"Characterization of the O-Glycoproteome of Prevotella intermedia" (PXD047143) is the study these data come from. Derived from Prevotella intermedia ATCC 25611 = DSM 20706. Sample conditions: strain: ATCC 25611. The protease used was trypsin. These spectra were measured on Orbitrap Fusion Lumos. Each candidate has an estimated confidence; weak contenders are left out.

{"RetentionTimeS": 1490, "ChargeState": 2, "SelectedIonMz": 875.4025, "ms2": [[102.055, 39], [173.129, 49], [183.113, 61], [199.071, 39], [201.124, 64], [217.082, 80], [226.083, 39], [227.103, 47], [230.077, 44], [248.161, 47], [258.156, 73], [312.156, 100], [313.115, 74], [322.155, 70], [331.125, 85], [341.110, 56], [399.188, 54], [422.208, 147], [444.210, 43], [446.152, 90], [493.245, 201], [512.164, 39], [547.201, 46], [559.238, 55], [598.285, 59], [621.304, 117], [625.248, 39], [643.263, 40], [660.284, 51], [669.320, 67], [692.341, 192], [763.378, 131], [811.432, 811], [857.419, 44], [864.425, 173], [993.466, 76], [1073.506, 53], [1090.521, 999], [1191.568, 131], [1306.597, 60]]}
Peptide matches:
1. LSENDTPETAAQAC(pam)TK [90%]
Modified residues: propionamide on C14
Chemical formula: C70H116N20O30S
Calculated mass: 1748.7887 Da
Mass error: +1.0 ppm
Bonds covered: 12 of 15
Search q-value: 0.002
Precursor neutral mass: 1748.790 Da
Stretches of unproven order: L1-S2, E3-N4, T15-K16
Fragment matches:
mz,ion
102.055,imm E
173.129,a2
183.113,b2-H2O
199.071,int SE-H2O
201.124,b2
217.082,int SE
227.103,int PE
230.077,int ND
248.161,y2
312.156,b3-H2O
313.115,int SEN-H2O
331.125,int SEN
399.188,int PETA
422.208,y3
444.210,b4
446.152,int SEND
493.245,y4
559.238,b5
598.285,int PETAAQ
621.304,y5
643.263,b6-NH3
660.284,b6
692.341,y6
763.378,y7
864.425,y8
993.466,y9
1090.521,y10
1191.568,y11
1306.597,y12